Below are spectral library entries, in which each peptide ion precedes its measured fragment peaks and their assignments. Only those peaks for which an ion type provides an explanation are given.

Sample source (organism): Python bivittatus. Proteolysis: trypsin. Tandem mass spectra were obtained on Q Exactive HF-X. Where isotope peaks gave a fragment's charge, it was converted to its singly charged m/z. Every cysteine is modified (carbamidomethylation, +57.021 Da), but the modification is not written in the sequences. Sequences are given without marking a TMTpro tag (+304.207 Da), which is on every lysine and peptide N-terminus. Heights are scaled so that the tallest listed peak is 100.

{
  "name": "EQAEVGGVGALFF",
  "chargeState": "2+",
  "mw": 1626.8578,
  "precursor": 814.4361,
  "data": {"120.081": [44, "imm. F"], "157.097": [4, "internal VG"], "166.086": [5, "y(1)"], "214.119": [10, "internal VGG"], "228.135": [3, "internal VGA"], "233.165": [9, "internal LF-CO"], "242.150": [7, "internal GAL"], "261.160": [4, "internal LF"], "271.140": [7, "internal GGVG"], "305.214": [6, "intact tag"], "313.154": [15, "y(2)"], "434.257": [9, "b(1)"], "562.315": [9, "b(2)"], "633.353": [16, "b(3)"], "734.400": [3, "a(4)"], "744.382": [3, "b(4)-H2O"], "762.395": [74, "b(4)"], "833.469": [3, "a(5)"], "843.454": [6, "b(5)-H2O"], "861.464": [59, "b(5)"], "900.474": [10, "b(6)-H2O"], "918.485": [45, "b(6)"], "957.494": [14, "b(7)-H2O"], "975.506": [100, "b(7)"], "1046.577": [2, "a(8)"], "1074.574": [25, "b(8)"], "1131.596": [27, "b(9)"], "1174.637": [3, "a(10)"], "1184.623": [3, "b(10)-H2O"], "1202.632": [19, "b(10)"], "1315.718": [3, "b(11)"]}
}
Probability: 0.99

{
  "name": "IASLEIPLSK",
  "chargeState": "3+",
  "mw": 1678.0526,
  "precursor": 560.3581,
  "data": {"173.129": [1, "internal SL-CO"], "183.149": [36, "internal IP-CO"], "201.123": [2, "internal SL"], "211.144": [14, "internal IP"], "243.134": [2, "internal LE"], "298.176": [3, "internal PLS"], "305.214": [7, "intact tag"], "390.303": [5, "a(1)"], "418.298": [16, "b(1)"], "431.290": [1, "y(5)²⁺"], "451.320": [19, "y(1)"], "489.335": [12, "b(2)"], "520.341": [2, "y(2)-H2O"], "538.352": [70, "y(2)"], "548.373": [1, "a(3)"], "558.357": [11, "b(3)-H2O"], "576.367": [26, "b(3)"], "633.426": [2, "y(3)-H2O"], "651.436": [23, "y(3)"], "661.457": [4, "a(4)"], "671.441": [9, "b(4)-H2O"], "689.451": [26, "b(4)"], "730.477": [7, "y(4)-H2O"], "748.488": [67, "y(4)"], "790.499": [10, "a(5)"], "800.484": [2, "b(5)-H2O"], "818.494": [100, "b(5)"], "903.584": [4, "a(6)"], "931.578": [15, "b(6)"]}
}
Probability: 0.99

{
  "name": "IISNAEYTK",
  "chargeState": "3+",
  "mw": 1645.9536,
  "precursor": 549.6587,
  "data": {"136.076": [100, "imm. Y"], "173.092": [3, "internal AE-CO"], "184.072": [4, "internal SN-H2O"], "201.087": [8, "internal AE"], "202.082": [8, "internal SN"], "237.123": [7, "internal YT-CO"], "247.108": [4, "internal YT-H2O"], "265.118": [9, "internal YT"], "305.214": [20, "intact tag"], "390.304": [16, "a(1)"], "418.299": [87, "b(1)"], "451.320": [93, "y(1)"], "503.388": [3, "a(2)"], "531.383": [60, "b(2)"], "534.358": [4, "y(2)-H2O"], "552.368": [85, "y(2)"], "600.405": [35, "b(3)-H2O"], "618.415": [30, "b(3)"], "697.421": [11, "y(3)-H2O"], "704.463": [7, "a(4)"], "714.447": [14, "b(4)-H2O"], "715.431": [37, "y(3)"], "732.458": [63, "b(4)"], "775.501": [5, "a(5)"], "785.485": [3, "b(5)-H2O"], "803.495": [40, "b(5)"], "826.464": [5, "y(4)-H2O"], "844.474": [6, "y(4)"], "904.544": [5, "a(6)"], "915.510": [6, "y(5)"], "932.538": [32, "b(6)"]}
}
Probability: 0.99